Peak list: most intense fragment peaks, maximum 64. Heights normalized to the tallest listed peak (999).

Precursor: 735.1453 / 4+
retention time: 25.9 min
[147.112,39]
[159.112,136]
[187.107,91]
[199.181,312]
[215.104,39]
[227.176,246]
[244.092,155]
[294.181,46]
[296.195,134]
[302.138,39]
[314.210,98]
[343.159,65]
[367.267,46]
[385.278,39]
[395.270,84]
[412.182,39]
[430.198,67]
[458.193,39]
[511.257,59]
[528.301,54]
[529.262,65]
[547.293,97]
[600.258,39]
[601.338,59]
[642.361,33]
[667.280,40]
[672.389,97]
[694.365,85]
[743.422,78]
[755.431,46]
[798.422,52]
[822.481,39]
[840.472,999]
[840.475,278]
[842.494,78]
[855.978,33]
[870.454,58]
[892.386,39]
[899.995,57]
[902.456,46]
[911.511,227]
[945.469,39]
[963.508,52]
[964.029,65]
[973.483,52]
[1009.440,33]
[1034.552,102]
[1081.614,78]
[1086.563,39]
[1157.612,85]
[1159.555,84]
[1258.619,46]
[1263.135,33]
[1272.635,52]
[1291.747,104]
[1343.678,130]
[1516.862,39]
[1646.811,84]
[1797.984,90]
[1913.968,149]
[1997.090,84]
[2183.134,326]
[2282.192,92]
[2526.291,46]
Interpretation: LLSVDQVDAAQSGHPGAPLGLAPAAHAVFK, probability 99%
Chemical formula: C132H209N37O39
Calculated mass: 2936.5508 Da
Matched intensity: 69%
Bond coverage: 22 of 29
Observed mass: 2936.552 Da
Peak annotations: 147.112: y_1, 159.112: internal SV-CO, 187.107: internal SV, 199.181: a_2, 215.104: internal VD, 227.176: b_2, 244.092: internal DQ, 294.181: y_2, 296.195: b_3-H2O, 314.210: b_3, 343.159: internal VDQ, 395.270: b_4-H2O, 528.301: b_5, 601.338: y_5, 672.389: y_6, 743.422: y_7, 755.431: b_7, 840.472: y_8, 855.978: y_18²⁺, 870.454: b_8, 911.511: y_9, 963.508: y_20²⁺, 1034.552: y_22²⁺, 1081.614: y_11, 1263.135: y_26²⁺, 1291.747: y_13, 1516.862: y_16, 1646.811: b_17, 1797.984: y_19, 1913.968: b_20, 1997.090: y_21, 2183.134: y_23, 2282.192: y_24

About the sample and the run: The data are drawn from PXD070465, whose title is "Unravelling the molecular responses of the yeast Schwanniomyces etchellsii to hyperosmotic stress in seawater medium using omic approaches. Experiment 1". Conditions of this sample: organism: Schwanniomyces etchellsii; strain: CECT 11406; material: yeast cells. Enzyme: trypsin. These spectra were measured on TripleTOF 6600+.